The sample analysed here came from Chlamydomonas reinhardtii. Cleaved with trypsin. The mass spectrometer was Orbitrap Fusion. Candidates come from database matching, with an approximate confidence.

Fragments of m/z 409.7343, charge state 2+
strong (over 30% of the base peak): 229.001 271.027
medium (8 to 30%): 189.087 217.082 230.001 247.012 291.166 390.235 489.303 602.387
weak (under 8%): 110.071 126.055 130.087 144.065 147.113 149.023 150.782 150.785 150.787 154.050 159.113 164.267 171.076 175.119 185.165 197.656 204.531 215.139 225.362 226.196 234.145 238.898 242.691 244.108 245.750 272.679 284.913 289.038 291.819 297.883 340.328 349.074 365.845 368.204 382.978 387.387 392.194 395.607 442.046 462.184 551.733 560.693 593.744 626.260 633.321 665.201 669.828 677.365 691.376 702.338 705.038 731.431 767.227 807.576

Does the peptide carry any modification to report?
The answer is no.

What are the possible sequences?
* SEIVVGSK: firm

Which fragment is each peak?
147.113 [y1 +K], 234.145 [y2 +S], 291.166 [y3 +G], 390.235 [y4 +V], 489.303 [y5 +V], 602.387 [y6 +I], 731.431 [y7 +E], 217.082 [b2 +SE], 130.087 [y1-NH3], 189.087 [a2]

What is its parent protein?
Uncharacterized protein (CHLRE_09g416350v5, A8J513), residues 78 to 85.

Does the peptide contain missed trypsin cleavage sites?
No.

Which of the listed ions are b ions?
b2.